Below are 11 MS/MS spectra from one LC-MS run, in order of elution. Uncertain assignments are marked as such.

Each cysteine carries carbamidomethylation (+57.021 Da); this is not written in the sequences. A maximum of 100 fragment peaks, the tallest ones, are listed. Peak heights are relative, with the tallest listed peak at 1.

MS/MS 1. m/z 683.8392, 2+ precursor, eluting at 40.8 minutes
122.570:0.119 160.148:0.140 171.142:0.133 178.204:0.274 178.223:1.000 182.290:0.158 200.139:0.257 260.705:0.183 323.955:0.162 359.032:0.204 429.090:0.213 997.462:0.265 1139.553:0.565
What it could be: {"NIAASGK[GG]FSSDR": "60%"}
Labelled peaks:
y8: 997.462
y10: 1139.553
a2: 200.139

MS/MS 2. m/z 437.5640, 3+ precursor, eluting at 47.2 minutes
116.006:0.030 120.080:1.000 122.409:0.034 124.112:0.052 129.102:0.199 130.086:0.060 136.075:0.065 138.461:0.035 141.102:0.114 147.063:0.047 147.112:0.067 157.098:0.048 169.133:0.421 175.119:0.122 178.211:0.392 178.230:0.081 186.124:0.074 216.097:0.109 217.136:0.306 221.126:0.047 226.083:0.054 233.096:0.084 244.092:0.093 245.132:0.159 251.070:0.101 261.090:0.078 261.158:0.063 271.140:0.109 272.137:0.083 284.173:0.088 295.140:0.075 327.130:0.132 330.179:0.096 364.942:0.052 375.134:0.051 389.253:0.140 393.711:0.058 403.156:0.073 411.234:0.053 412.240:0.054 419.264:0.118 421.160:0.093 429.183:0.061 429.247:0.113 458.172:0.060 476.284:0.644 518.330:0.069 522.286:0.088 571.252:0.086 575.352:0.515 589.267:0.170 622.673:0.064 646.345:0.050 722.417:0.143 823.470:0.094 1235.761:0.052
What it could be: {"LMENTFVSK[GG]K": "99%"}
Residues the ladder does not order: L1-M2, E3-N4
Labelled peaks:
y1: 147.112
y2: 389.253
y3: 476.284
y4: 575.352
y5: 722.417
y6: 823.470
y6++: 412.240
b2: 245.132
b5: 589.267
y1-H2O: 129.102
y1-NH3: 130.086
b5-H2O: 571.252
a2: 217.136
internal-NT: 216.097
internal-EN-H2O: 226.083
internal-ME-CO: 233.096
internal-EN: 244.092
internal-ME: 261.090
internal-SK[GG]: 330.179
internal-MEN: 375.134
internal-VSK[GG]-H2O: 411.234
internal-VSK[GG]: 429.247
imm(F): 120.080

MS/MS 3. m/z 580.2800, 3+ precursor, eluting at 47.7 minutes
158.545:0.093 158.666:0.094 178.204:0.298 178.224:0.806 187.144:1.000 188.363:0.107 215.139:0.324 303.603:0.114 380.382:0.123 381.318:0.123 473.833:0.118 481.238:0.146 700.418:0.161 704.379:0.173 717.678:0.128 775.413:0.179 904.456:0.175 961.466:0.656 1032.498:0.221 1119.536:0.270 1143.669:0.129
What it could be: {"TLEEFSAGEQK[GG]TER": "90%"}
Residues the ladder does not order: T1-L2, E3-F5, Q10-R14
Labelled peaks:
y5: 775.413
y6: 904.456
y7: 961.466
y7++: 481.238
y8: 1032.498
y9: 1119.536
b2: 215.139
a2: 187.144

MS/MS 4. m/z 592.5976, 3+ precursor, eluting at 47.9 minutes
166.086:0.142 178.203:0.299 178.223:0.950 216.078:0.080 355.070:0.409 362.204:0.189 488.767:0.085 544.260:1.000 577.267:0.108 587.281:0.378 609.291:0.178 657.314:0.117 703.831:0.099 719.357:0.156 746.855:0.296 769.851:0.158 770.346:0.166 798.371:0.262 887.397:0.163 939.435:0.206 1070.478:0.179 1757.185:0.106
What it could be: {"ATCMK[GG]MGYEEVSQK": "90%"}
Residues the ladder does not order: A1-K5, G7-Y8, E9-V11, S12-K14
Labelled peaks:
y3: 362.204
y6: 719.357
y8: 939.435
y9: 1070.478

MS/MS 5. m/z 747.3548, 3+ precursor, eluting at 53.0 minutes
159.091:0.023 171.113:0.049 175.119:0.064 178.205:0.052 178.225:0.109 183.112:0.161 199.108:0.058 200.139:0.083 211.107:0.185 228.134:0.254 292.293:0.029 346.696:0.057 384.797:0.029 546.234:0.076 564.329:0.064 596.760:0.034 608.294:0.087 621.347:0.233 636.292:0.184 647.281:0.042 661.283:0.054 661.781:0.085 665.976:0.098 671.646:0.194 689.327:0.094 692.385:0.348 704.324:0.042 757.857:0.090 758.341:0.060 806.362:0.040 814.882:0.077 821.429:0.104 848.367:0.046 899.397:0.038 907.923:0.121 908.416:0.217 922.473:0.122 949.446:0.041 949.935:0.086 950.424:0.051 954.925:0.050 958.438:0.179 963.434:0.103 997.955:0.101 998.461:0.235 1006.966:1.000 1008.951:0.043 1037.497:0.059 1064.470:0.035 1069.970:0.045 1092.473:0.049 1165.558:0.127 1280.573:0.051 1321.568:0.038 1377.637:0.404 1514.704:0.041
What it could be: {"LNPTWNHPDQDTEAGFK[GG]R": "99%"}
Residues the ladder does not order: L1-N2, F16-K17
Labelled peaks:
y1: 175.119
y3: 564.329
y4: 621.347
y5: 692.385
y5++: 346.696
y6: 821.429
y7: 922.473
y8: 1037.497
y9: 1165.558
y10: 1280.573
y11: 1377.637
y11++: 689.327
y12: 1514.704
y12++: 757.857
y13++: 814.882
y14++: 907.923
y15++: 958.438
y16++: 1006.966
y16+++: 671.646
b2: 228.134
y13-NH3++: 806.362
y14-NH3++: 899.397
y15-H2O++: 949.446
y15-NH3++: 949.935
y16-H2O++: 997.955
y16-NH3++: 998.461
b2-NH3: 211.107
a2: 200.139
internal-PT-CO: 171.113
internal-PT: 199.108
internal-PTWNH: 636.292
imm(W): 159.091

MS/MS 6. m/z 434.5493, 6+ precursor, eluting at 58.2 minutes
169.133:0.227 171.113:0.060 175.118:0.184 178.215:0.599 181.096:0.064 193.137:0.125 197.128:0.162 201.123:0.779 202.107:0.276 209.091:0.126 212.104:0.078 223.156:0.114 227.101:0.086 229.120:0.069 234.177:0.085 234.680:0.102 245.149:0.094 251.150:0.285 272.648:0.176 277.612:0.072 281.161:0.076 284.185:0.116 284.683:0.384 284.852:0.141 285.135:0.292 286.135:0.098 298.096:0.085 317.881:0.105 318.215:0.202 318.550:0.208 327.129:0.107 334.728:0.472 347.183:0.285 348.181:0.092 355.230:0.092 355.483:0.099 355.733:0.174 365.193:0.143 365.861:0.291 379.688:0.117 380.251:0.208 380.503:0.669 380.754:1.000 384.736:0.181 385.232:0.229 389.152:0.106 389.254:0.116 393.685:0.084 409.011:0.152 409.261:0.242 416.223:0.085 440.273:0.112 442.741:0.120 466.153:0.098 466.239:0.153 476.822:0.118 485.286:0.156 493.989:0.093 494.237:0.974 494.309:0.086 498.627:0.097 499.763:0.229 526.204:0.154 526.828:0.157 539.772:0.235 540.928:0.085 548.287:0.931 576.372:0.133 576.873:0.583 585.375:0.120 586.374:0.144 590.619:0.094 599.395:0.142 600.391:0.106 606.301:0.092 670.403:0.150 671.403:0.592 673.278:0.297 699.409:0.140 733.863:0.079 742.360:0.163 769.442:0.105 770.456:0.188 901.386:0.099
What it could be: {"HLNEIDLFHCIDPNDSK[GG]HKR": "95%"}
Residues the ladder does not order: H1-L2, I5-F8, C10-D12, S16-K17, H18-K19
Labelled peaks:
y1: 175.118
y3: 440.273
y5: 769.442
y6++: 442.741
y7++: 499.763
y8++: 548.287
y8+++: 365.861
y11++: 742.360
y12+++: 540.928
b2: 251.150
b3: 365.193
b4: 494.237
y8-NH3++: 539.772
b3-H2O: 347.183
a2: 223.156
a4: 466.239
internal-DPN: 327.129
internal-CID: 389.152

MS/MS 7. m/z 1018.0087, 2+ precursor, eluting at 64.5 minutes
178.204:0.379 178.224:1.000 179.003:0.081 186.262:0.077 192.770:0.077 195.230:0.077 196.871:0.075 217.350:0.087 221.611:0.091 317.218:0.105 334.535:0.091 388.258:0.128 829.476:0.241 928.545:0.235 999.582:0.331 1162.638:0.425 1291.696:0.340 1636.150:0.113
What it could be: {"GNTDNK[GG]EYAVNEVVAGIK": "90%"}
Residues the ladder does not order: G1-K6, N11-V14, G16-K18
Labelled peaks:
y3: 317.218
y4: 388.258
y8: 829.476
y9: 928.545
y10: 999.582
y11: 1162.638
y12: 1291.696

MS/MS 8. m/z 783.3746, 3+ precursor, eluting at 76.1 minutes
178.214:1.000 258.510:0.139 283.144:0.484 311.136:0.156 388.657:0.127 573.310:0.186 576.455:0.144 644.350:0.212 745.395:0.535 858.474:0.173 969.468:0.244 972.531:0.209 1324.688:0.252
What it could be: {"YFFNK[GG]EGDFNNLTAAAFHK": "90%"}
Residues the ladder does not order: Y1-F2, F3-N10, A15-K19
Labelled peaks:
y5: 573.310
y6: 644.350
y7: 745.395
y8: 858.474
y9: 972.531
b2: 311.136
a2: 283.144

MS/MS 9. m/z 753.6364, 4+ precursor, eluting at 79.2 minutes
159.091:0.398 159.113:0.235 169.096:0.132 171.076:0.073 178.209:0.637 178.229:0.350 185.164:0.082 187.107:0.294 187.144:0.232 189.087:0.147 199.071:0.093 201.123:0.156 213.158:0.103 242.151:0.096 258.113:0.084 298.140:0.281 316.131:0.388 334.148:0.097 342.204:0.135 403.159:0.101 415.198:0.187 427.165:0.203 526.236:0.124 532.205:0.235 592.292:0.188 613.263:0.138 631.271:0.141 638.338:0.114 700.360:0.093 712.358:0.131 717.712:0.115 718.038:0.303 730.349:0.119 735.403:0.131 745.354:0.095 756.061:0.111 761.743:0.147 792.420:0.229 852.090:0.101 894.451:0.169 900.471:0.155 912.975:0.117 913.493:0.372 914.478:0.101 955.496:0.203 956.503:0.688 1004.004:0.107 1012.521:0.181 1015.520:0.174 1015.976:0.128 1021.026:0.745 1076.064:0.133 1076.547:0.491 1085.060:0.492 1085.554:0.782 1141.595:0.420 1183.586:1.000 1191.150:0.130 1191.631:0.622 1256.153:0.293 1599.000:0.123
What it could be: {"VSEWEVIQESGTKLK[GG]PMYGPGYTGLK": "55%", "VSEWEVIQESGTK[GG]LKPMYGPGYTGLK": "35%"}
These differ only in where the modification sits.
Labelled peaks, taking the likeliest candidate:
y3++: 159.113
y7: 735.403
y8: 792.420
y9: 955.496
y11: 1183.586
y11++: 592.292
y16++: 912.975
y17++: 956.503
y18++: 1021.026
y19++: 1085.060
y20++: 1141.595
y21++: 1191.150
b2: 187.107
b5: 631.271
b6: 730.349
y4-NH3++: 201.123
y18-NH3++: 1012.521
y19-H2O++: 1076.064
y19-NH3++: 1076.547
b2-H2O: 169.096
b3-H2O: 298.140
b5-H2O: 613.263
internal-VI-CO: 185.164
internal-VI: 213.158
internal-IQ: 242.151
internal-EW: 316.131
internal-EVI: 342.204
internal-SEW: 403.159
internal-WEV: 415.198
internal-SEWE: 532.205
imm(W): 159.091
y19++ 13C: 1085.554

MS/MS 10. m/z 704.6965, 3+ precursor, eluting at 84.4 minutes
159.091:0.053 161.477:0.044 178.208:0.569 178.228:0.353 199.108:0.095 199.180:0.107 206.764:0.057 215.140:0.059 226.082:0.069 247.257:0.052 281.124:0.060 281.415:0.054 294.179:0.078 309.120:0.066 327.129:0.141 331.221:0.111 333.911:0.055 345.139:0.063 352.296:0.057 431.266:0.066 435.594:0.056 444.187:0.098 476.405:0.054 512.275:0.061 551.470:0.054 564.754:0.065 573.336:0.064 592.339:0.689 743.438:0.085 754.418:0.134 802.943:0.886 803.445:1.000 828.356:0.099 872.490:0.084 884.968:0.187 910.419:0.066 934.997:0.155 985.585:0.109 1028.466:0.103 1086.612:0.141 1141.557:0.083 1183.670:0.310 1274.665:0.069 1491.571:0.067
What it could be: {"ENTYPFLAMIMLK[GG]DRR": "90%"}
Residues the ladder does not order: E1-N2, F6-D14
Labelled peaks:
y2: 331.221
y11++: 754.418
y12++: 802.943
y14++: 934.997
b3: 345.139
b2-H2O: 226.082
b3-H2O: 327.129
y12++ 13C: 803.445

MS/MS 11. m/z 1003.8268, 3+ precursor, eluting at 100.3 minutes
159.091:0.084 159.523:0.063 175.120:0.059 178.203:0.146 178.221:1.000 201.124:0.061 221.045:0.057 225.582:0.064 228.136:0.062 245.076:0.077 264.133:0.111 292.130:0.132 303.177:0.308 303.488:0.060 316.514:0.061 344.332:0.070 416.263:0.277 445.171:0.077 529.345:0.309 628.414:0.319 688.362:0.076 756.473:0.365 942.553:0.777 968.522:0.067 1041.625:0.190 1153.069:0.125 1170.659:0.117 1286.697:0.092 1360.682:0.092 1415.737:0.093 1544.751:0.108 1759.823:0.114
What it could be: {"QYTSLLGK[GG]MNSEEEDEVWQVIIGAR": "90%"}
Residues the ladder does not order: Q1-Y2, T3-D15, G23-A24
Labelled peaks:
y1: 175.120
y3: 303.177
y4: 416.263
y5: 529.345
y6: 628.414
y7: 756.473
y8: 942.553
y9: 1041.625
y10: 1170.659
b2: 292.130
b6-H2O: 688.362
a2: 264.133
internal-SL: 201.124
internal-QV: 228.136
internal-ED: 245.076
imm(W): 159.091

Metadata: The sample originates from Homo sapiens. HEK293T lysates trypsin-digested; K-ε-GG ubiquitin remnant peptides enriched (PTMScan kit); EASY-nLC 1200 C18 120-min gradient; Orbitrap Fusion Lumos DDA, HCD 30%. Conditions of this sample: strain: HEK293T; material: cells; genotype: mysterin RING finger mutant (H4014N) overexpression; extract: K-ε-GG ubiquitin remnant peptide enrichment. Proteins were digested with trypsin. The mass spectrometer used was Orbitrap Fusion Lumos, with HCD as the fragmentation method.